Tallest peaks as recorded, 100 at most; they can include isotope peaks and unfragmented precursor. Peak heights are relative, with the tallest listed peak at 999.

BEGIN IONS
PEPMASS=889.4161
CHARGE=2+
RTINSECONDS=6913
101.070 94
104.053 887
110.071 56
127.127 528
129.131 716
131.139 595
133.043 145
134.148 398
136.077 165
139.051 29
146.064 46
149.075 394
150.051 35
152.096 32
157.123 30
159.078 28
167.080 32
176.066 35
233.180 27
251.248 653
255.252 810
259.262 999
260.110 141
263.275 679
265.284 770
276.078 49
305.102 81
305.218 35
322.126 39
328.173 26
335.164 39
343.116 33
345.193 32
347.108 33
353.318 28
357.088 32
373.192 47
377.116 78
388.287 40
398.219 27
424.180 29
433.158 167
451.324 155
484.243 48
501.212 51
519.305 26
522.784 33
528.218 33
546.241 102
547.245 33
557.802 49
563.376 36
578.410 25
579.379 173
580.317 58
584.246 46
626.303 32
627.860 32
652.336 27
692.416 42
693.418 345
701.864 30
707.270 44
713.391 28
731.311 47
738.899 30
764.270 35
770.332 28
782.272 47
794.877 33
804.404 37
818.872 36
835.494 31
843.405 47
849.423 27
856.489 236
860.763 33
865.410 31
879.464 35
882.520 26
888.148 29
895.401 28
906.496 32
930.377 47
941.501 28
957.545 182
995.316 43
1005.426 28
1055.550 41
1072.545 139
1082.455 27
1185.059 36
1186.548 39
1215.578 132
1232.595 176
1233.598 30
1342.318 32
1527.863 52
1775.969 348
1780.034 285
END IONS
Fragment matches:
y1 451.32
y2 579.38
y3 693.42
y4 856.49
y5 957.55
y6 1072.55
y7 1232.60
b2 305.10
b3 433.16
b4 546.24
y6-NH3 1055.55
y7-NH3 1215.58
a1 146.06
int MQI 373.19
int C(cam)DT 377.12
immonium Q 101.07
immonium M 104.05
immonium C(cam) 133.04
immonium Y 136.08
intact tag 305.22
reporter 127.13
reporter 129.13
reporter 131.14
reporter 134.15
b4 isotope 547.25
y7 isotope 1233.60
Putative peptide: (ac)-MMQIC(cam)DTYNQK(tmtpro) [0.99]
Modified residues: acetylation on the N-terminus, carbamidomethylation on C5 and a TMTpro tag on K11 | Elemental formula: C68[13C]7H121N17[15N]2O24S3 | Calculated mass: 1776.8170 Da | Mass error: +0.4 ppm | Explained intensity: 44% | Bonds covered: 9 of 10 | Neutral mass: 1776.818 Da | Order not fixed by the main ion series: M1-M2

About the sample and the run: The sample comes from Cricetulus griseus. The peptides come from proteins digested with trypsin. What were the spectra measured on? timsTOF Pro.